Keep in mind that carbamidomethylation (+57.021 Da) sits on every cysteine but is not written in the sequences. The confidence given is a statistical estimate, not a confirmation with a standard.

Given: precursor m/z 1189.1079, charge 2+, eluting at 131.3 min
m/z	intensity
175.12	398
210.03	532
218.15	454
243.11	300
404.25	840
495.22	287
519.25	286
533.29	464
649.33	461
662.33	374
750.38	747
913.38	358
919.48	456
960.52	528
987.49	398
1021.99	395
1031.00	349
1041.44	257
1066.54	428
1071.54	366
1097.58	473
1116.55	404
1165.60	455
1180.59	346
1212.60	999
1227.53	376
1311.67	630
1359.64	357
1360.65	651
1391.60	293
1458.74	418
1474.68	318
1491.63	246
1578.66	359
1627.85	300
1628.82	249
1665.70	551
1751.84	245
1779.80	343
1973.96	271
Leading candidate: RLYSETPLHDVFSGLEESVAK
Chance of being right: 0.99
Molecular formula: C106H165N27O35; Calculated mass: 2376.1961 Da; Precursor mass error: +2.1 ppm; Share of listed intensity explained: 60%; Bond coverage: 12 of 20; From protein: Uncharacterized protein (LtaPh_2209500, A0A640KGX4); Location: 440-460; Protein's organism: Leishmania tarentolae
Identified fragments:
- y2, 218.15
- y4, 404.25
- y5, 533.29
- y6, 662.33
- y9, 919.48
- y10, 1066.54
- y11, 1165.60
- y15, 1627.85
- b5, 649.33
- b6, 750.38
- b8, 960.52
- b9, 1097.58
- b10, 1212.60
- b11, 1311.67
- b12, 1458.74
- b17, 1973.96
- b17^2, 987.49
- b18^2, 1031.00
- b18-18^2, 1021.99
- b19-18^2, 1071.54
- precursor-17^2, 1180.59

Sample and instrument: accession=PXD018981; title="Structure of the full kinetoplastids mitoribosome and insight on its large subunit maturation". Species listed for the study: Leishmania tarentolae and Trypanosoma cruzi cruzi. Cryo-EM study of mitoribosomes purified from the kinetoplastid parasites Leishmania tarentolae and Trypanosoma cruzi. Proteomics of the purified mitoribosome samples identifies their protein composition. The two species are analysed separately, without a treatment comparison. Proteolysis: trypsin. Setup: Q Exactive, HCD.